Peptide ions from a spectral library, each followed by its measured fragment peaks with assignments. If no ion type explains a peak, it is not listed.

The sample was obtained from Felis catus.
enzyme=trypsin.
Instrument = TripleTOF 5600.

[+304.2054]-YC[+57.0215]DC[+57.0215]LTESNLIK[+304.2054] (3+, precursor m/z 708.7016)
<pre>
451.318	1000 = y1
564.401	552 = y2
468.277	422 = b1
743.331	361 = b3
903.349	213 = b4
677.483	186 = y3
1016.445	182 = b5
628.303	158 = b2
875.365	145 = a4
133.042	127 = immonium C(cam)
276.062	121 = int. C[+57.0215]D
202.080	114 = int. SN
1117.497	113 = b6
136.076	103 = immonium Y
1447.592	98 = b9
440.280	94 = a1
</pre>
Conf.: 99%

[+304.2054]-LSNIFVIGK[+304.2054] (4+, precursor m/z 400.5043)
<pre>
619.373	1000 = b3
508.341	655 = y2
418.298	531 = b1
732.454	246 = b4
487.317	221 = b2-H2O
451.318	182 = y1
305.213	168 = cleaved tag
601.367	164 = b3-H2O
505.326	147 = b2
621.422	138 = y3
315.167	93 = int. SNI
390.299	78 = a1
</pre>
Conf.: 99%

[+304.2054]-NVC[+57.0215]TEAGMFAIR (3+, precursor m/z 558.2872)
<pre>
419.254	1000 = b1
694.376	292 = y6
765.404	255 = y7
175.120	167 = y1
506.306	163 = y4
518.333	117 = b2
133.042	109 = immonium C(cam)
359.241	90 = y3
490.322	89 = a2
894.440	86 = y8
336.137	78 = int. GMF
407.175	75 = int. AGMF
305.212	73 = cleaved tag
391.263	68 = a1
995.513	66 = y9
876.425	63 = y8-H2O
678.346	58 = b3
761.396	57 = b4-H2O
271.177	53 = y2-NH3
637.343	52 = y5
</pre>
Conf.: 99%

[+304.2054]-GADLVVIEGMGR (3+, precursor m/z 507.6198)
<pre>
548.296	1000 = b3
175.120	755 = y1
661.381	531 = b4
158.093	332 = y1-NH3
633.386	310 = a4
662.335	301 = y6
420.197	270 = y4
305.212	255 = cleaved tag
549.246	225 = y5
760.444	183 = b5
732.452	183 = a5
761.411	168 = y7
362.228	153 = b1
</pre>
Conf.: 99%

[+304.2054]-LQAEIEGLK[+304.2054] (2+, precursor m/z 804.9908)
<pre>
418.295	1000 = b1
746.430	709 = b4
451.315	655 = y1
617.386	453 = b3
546.353	400 = b2
1191.701	341 = y8
863.547	306 = y5
621.430	275 = y3
859.521	265 = b5
305.210	230 = cleaved tag
988.562	216 = b6
750.480	209 = y4
1158.666	195 = b8
1173.685	181 = y8-H2O
1045.603	169 = b7
</pre>
Conf.: 99%